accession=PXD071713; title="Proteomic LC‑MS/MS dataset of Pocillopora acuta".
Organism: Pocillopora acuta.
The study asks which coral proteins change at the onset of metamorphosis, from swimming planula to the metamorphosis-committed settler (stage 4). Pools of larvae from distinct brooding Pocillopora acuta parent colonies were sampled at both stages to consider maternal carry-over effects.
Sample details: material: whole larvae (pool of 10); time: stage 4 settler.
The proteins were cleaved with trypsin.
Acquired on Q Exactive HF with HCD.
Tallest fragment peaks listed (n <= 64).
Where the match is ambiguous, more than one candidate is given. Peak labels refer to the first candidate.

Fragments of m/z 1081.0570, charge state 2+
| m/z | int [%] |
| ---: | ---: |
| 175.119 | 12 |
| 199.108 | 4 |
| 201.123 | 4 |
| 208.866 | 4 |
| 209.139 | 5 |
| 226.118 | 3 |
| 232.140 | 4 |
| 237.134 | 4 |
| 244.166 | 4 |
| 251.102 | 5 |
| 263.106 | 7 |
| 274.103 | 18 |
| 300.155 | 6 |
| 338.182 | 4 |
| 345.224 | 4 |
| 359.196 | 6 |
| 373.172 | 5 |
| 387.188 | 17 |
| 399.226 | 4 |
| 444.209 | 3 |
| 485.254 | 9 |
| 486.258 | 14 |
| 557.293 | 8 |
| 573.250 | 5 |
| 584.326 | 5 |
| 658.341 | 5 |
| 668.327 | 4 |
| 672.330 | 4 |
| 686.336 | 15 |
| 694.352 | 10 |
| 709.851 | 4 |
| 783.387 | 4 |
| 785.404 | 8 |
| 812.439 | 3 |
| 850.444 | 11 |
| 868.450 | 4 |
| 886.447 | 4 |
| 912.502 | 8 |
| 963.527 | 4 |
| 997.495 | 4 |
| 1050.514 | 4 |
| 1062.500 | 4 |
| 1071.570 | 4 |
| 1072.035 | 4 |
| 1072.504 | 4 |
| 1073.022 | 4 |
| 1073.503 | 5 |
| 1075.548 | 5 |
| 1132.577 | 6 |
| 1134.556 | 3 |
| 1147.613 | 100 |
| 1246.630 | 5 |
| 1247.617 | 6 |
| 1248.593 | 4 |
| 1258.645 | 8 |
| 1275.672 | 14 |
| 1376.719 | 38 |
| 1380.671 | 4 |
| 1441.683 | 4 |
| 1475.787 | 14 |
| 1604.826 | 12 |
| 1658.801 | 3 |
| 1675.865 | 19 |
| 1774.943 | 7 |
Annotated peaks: 175.119 (y1), 201.123 (VT internal), 226.118 (QP internal), 232.140 (y2), 274.103 (b3), 300.155 (DAI internal), 345.224 (y3), 387.188 (b4), 399.226 (DAIV internal), 486.258 (b5), 557.293 (b6), 658.341 (a7), 668.327 (b7-H2O), 686.336 (b7), 694.352 (y6), 785.404 (b8), 850.444 (y8), 868.450 (b9-H2O), 886.447 (b9), 963.527 (y9), 1147.613 (y11), 1258.645 (y12-NH3), 1275.672 (y12), 1376.719 (y13), 1475.787 (y14), 1604.826 (y15), 1675.865 (y16), 1774.943 (y17)
Match: SDAIVAEVTQPSLGVGYEIGR - moderate, 70%; or SDALVAEVTQPSLGVGYEIGR - very weak, 25%
The sequence fits with Ile and with Leu.
Measured neutral mass: 2160.099 Da